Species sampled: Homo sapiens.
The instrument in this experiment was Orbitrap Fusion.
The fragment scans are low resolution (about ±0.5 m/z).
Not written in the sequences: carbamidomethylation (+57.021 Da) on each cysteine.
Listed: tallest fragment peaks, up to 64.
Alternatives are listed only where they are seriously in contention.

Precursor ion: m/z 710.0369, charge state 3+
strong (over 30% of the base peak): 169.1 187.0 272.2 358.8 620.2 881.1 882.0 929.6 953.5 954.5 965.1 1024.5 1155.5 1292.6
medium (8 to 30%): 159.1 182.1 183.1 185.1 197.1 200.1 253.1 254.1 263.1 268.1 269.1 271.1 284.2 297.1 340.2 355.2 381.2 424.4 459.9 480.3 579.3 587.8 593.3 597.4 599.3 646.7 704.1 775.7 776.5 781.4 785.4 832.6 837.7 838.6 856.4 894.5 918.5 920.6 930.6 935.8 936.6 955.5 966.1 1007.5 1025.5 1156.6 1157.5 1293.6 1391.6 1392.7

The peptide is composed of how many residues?
18 residues in total.

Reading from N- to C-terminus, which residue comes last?
R (arginine).

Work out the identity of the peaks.
185.1 [y1] | 480.3 [y3] | 593.3 [y4] | 597.4 [y9^2] | 775.7 [y12^2] | 832.6 [y13^2] | 881.1 [y14^2] | 587.8 [y14^3] | 929.6 [y15^2] | 620.2 [y15^3] | 965.1 [y16^2] | 200.1 [b2] | 271.1 [b3] | 920.6 [y15-H2O^2] | 182.1 [b2-H2O] | 183.1 [b2-NH3] | 253.1 [b3-H2O] | 254.1 [b3-NH3] | 340.2 [a4] | 297.1 [y2-NH3 or y4^2] | 704.1 [precursor-H2O^3] | 159.1 [W immonium]

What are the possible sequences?
QAAPPIELDAVWEDIR[+10.0083]ER[+10.0083]
Assignment confidence: confident, 99%

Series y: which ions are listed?
y1, y3, y4, y9, y12, y13, y14, y15 and y16.

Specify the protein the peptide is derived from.
Pre-mRNA-processing factor 40 homolog A (PRPF40A, O75400), residues 756 to 773.